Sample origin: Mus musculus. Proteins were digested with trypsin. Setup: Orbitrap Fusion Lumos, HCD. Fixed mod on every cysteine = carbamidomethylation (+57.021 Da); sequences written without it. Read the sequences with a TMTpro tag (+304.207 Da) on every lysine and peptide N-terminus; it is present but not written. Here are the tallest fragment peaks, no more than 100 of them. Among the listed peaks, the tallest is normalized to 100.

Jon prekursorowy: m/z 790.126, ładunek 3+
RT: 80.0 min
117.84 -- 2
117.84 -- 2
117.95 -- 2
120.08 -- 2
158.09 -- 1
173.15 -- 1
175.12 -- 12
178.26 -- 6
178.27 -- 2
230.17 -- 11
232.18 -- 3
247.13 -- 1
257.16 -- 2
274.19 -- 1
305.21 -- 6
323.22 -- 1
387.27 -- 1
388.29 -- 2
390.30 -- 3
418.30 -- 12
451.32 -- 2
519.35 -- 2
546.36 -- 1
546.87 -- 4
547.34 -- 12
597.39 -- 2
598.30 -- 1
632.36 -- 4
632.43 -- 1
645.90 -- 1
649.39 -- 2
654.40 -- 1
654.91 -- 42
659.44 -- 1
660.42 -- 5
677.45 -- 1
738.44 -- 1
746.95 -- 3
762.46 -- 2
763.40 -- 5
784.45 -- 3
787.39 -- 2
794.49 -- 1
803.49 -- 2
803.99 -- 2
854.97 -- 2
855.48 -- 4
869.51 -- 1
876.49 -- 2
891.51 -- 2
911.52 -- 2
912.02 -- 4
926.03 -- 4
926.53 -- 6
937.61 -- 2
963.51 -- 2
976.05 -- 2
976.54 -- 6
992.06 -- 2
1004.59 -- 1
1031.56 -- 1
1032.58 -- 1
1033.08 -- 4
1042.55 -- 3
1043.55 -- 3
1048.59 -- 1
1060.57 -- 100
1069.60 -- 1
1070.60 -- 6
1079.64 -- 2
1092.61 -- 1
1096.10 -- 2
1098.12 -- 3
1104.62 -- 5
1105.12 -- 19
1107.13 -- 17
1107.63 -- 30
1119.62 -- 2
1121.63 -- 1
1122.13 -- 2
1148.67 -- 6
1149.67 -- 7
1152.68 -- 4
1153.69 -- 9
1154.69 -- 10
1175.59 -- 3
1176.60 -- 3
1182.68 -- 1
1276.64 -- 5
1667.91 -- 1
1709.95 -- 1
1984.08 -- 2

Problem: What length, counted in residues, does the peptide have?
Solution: 16 residues.

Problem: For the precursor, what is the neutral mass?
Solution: That works out to 2367.356 Da: (m/z − 1.00728) × 3.

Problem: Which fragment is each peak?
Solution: 175.12 y1 +R | 274.19 y2 +V | 387.27 y3 +I | 632.36 y6 +GGM | 763.40 y7 +M | 876.49 y8 +I | 963.51 y9 +S | 1060.57 y10 +P | 1175.59 y11 +D | 1276.64 y12 +T | 854.97 y13^2 +K | 911.52 y14^2 +I | 976.05 y15^2 +E | 418.30 b1 +L | 547.34 b2 +E | 660.42 b3 +I | 546.87 b4^2 +K | 597.39 b5^2 +T | 654.91 b6^2 +D | 746.95 b8^2 +PS | 803.49 b9^2 +I | 926.03 b12^2 +MGG | 158.09 y1-17 | 257.16 y2-17 | 1042.55 y10-18 | 1043.55 y10-17 | 645.90 b6-18^2 | 794.49 b9-18^2 | 390.30 a1 | 519.35 a2 | 632.43 a3 | 784.45 parent-17^3 | 649.39 internal KTD | 762.46 internal IKTD | 305.21 cleaved tag | 803.99 b9^2 13C | 912.02 y14^2 13C | 926.53 b12^2 13C | 976.54 y15^2 13C | 1176.60 y11 13C

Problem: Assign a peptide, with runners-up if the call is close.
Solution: LEIKTDPSIMGGMIVR - firm, 99%

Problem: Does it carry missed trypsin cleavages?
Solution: 1 left uncut: after K4.

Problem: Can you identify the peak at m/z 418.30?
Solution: The identity of the m/z 418.30 peak is b1: the first residue (L), charge 1+.

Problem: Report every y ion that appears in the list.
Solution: y1, y2, y3, y6, y7, y8, y9, y10, y11, y12, y13, y14 and y15.

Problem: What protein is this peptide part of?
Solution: ATP synthase peripheral stalk subunit OSCP, mitochondrial (Atp5po, Q9DB20), residues 173 to 188.